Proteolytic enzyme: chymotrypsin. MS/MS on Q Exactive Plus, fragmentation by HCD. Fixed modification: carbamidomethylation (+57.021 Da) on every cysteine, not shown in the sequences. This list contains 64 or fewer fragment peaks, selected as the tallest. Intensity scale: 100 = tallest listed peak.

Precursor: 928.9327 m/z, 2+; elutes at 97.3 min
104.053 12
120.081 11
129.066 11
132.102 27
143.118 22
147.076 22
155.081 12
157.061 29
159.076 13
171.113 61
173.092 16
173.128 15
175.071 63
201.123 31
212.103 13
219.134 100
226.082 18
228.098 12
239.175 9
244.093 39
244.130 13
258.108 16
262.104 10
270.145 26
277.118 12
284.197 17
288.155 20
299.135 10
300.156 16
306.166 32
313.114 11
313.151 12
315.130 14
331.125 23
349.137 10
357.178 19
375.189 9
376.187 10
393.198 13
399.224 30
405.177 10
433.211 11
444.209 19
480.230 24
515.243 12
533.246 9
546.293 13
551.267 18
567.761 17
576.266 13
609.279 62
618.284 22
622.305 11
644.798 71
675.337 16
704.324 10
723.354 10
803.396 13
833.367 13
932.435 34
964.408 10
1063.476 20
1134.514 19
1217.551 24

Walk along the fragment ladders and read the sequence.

Neutral precursor mass: 1855.851 Da, from m/z 928.9327 at charge 2+.

y series, C-terminal end first, starting from the mass of water plus a proton (19.018):
y1 132.102: +113.084 = L/I
y2 219.134: +87.032 = S
y3 306.166: +87.032 = S
y4 393.198: +87.032 = S
y5 480.230: +87.032 = S
y6 551.267: +71.037 = A
y7 622.305: +71.038 = A
y8 723.354: +101.049 = T
From the end of the y ladder to the whole peptide (MH+): 1133.50 = an unread stretch

b series read N-terminus first; origin at a proton (1.007):
b2 171.113: +170.106 = a gap that could be A + V, or G + L/I
b3 284.197: +113.084 = L/I
b4 399.224: +115.027 = D
b5 546.293: +147.069 = F
b6 675.337: +129.044 = E
b7 803.396: +128.059 = Q
b8 932.435: +129.039 = E
b9 1063.476: +131.041 = M
b10 1134.514: +71.038 = A

These singly charged ions give only part of the sequence: [170.106 Da]LDFEQEMATAASSSSL. I and L are not distinguished.

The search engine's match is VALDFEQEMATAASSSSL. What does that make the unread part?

The gap of 170.106 is VA, calculated 170.106.
Total: 1855.851 Da calculated, 1855.851 Da from the precursor.

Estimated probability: 0.99
Annotation: 219.134 [y2], 175.071 [int(SS)], 171.113 [b2], 244.093 [int(SSS-H2O)], 932.435 [b8], 306.166 [y3], 201.123 [y2-H2O], 399.224 [b4], 157.061 [int(SS-H2O)], 132.102 [y1], 480.230 [y5], 1217.551 [b11-H2O], 143.118 [a2], 147.076 [int(SS-CO)], 1063.476 [b9], 288.155 [y3-H2O], 1134.514 [b10], 551.267 [y6], 284.197 [b3], 300.156 [int(ALD)], 258.108 [int(EQ)], 675.337 [b6], 173.092 [int(AT)], 244.130 [int(ATA)], 546.293 [b5], 803.396 [b7], 393.198 [y4], 159.076 [int(AS)], 104.053 [imm(M)], 277.118 [int(FE)], 155.081 [int(AT-H2O)], 120.081 [imm(F)], 622.305 [y7], 376.187 [int(LDF)], 405.177 [int(FEQ)], 349.137 [int(SSSS)], 262.104 [int(SSS)], 723.354 [y8], 375.189 [y4-H2O]